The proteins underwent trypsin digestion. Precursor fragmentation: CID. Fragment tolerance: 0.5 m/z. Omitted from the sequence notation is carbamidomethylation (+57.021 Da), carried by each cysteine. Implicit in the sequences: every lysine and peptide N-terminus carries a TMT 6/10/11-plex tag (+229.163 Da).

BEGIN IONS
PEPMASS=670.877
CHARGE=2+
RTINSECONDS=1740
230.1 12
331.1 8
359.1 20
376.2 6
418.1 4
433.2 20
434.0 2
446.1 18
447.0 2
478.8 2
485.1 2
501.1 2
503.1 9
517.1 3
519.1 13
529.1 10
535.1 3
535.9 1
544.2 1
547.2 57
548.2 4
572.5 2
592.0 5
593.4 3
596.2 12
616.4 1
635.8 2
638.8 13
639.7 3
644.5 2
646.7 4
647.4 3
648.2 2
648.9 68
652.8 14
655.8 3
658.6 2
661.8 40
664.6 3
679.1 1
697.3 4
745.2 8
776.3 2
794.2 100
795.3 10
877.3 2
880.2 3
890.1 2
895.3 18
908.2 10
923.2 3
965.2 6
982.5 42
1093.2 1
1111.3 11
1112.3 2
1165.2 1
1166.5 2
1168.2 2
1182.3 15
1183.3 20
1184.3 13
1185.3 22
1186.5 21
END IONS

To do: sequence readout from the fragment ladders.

The precursor m/z of 670.877 at charge 2+ translates to a neutral mass of 1339.739 Da.

y series, read from the C-terminus, starting from water plus a proton (19.018):
y1 376.2: +357.2 = K(+229.16)
y2 433.2: +57.0 = G
y3 596.2: +163.0 = Y
y4 697.3: +101.1 = T
y5 794.2: +96.9 = P
y6 895.3: +101.1 = T
y7 982.5: +87.2 = S
Whole peptide (MH+) minus the last y ion: 358.2 = E with the terminal +229.16

The b ions, taken from the N-terminus, build up from a proton (1.007):
b1 359.1: +358.1 = E with the terminal +229.16
b2 446.1: +87.0 = S
b3 547.2: +101.1 = T
b5 745.2: +198.0 = a gap consistent with P + T, or V + V
b6 908.2: +163.0 = Y
b7 965.2: +57.0 = G
Final b -> MH+ less water: 357.5 = K(+229.16)

matched_peptide = ESTPTYGK; calculated_mass = 1339.739 Da.

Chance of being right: 99%
Annotated peaks: 331.1 -> a1, 359.1 -> b1, 376.2 -> y1, 418.1 -> a2, 433.2 -> y2, 446.1 -> b2, 447.0 -> b2 isotope, 519.1 -> a3, 529.1 -> b3-H2O, 547.2 -> b3, 548.2 -> b3 isotope, 596.2 -> y3, 661.8 -> prec-H2O^2+, 697.3 -> y4, 745.2 -> b5, 776.3 -> y5-H2O, 794.2 -> y5, 795.3 -> y5 isotope, 890.1 -> b6-H2O, 895.3 -> y6, 908.2 -> b6, 965.2 -> b7, 982.5 -> y7